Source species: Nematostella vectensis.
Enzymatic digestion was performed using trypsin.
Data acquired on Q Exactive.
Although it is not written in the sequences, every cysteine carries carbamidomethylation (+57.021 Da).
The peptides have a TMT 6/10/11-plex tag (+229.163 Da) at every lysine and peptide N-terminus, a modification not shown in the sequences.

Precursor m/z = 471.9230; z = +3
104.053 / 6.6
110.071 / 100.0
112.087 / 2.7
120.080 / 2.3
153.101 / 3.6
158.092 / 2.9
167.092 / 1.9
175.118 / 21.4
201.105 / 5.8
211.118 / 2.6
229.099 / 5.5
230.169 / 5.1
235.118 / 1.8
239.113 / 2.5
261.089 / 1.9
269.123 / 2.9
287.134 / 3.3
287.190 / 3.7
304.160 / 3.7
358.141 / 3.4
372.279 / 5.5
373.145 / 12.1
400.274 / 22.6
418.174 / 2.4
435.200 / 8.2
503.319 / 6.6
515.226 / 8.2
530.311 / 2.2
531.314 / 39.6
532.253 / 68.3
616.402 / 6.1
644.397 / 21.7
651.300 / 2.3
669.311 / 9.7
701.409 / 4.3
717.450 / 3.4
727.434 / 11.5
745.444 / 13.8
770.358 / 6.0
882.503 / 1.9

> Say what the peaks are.
ion	m/z
Imm-M	104.053
Imm-H	110.071
Imm-R-NH3	112.087
y1-NH3	158.092
y1	175.118
int. PM-CO	201.105
int. TH-CO	211.118
int. PM	229.099
intact tag	230.169
int. HP	235.118
int. TH	239.113
int. ME	261.089
y2-NH3	287.134
b1	287.190
y2	304.160
int. PME	358.141
a2	372.279
b2	400.274
y3-NH3	418.174
y3	435.200
a3	503.319
y4-NH3	515.226
b3	531.314
y4	532.253
a4	616.402
b4	644.397
y5-H2O	651.300
y5	669.311
a5	717.450
b5-H2O	727.434
b5	745.444
y6	770.358
b6	882.503

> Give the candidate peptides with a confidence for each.
1) GLMITHPMER 0.99

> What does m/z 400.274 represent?
The signal at m/z 400.274 is annotated b2: the first 2 residues (GL), charge 1+.

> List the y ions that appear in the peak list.
y1, y2, y3, y4, y5 and y6.